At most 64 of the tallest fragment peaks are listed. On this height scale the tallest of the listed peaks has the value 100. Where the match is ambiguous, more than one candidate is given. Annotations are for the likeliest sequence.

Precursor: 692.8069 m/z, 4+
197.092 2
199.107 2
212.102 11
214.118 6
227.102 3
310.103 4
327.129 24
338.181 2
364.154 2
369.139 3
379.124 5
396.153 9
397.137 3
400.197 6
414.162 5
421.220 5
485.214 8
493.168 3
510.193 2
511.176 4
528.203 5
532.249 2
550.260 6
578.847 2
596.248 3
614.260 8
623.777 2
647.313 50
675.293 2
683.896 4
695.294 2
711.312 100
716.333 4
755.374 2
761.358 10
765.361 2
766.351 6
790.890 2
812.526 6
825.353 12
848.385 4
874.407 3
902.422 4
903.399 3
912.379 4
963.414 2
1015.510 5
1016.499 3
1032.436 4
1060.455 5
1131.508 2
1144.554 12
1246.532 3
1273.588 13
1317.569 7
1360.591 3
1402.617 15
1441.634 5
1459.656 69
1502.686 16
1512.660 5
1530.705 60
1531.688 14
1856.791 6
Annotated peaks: 197.09 b2-NH3; 199.11 int. PE-CO; 212.10 int. PN; 214.12 b2; 227.10 int. PE; 327.13 int. PND; 338.18 y2; 400.20 b3; 414.16 int. PNDS; 421.22 y3-CH4SO; 485.21 y3; 528.20 int. PNDSN; 550.26 y4-CH4SO; 596.25 y4-H2O; 614.26 y4; 647.31 y5-CH4SO; 711.31 y5; 761.36 y6-CH4SO; 765.36 b6; 825.35 y6; 848.39 y7-CH4SO; 902.42 b7; 912.38 y7; 963.41 b17-H2O++; 1015.51 b8; 1144.55 b9; 1273.59 b10; 1402.62 b11; 1441.63 b12-H2O; 1459.66 b12; 1512.66 b13-H2O; 1530.71 b13; 1856.79 b16
First choice: VNWVEHHLEEEGAPNDSNPEM[Oxidation]YR (99%)
Mods: oxidation on M21 | Monoisotopic mass: 2767.1933 Da | Intensity explained: 78% | Cleavages seen: 16 of 22 | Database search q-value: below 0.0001 | Source protein: Dolichyl-diphosphooligosaccharide--protein glycosyltransferase subunit WBP1 (SMACR_01348, A0A8S8ZQY6) | Protein positions: 294-316 | Species: Sordaria macrospora | Measured neutral mass: 2767.198 Da | Order not shown by the fragments: V1-N2, V4-H6, P14-D16, Y22-R23

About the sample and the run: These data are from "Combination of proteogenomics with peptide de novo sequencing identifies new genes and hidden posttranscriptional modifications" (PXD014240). Organism of origin: Sordaria macrospora. Enzymatic digestion was performed using trypsin.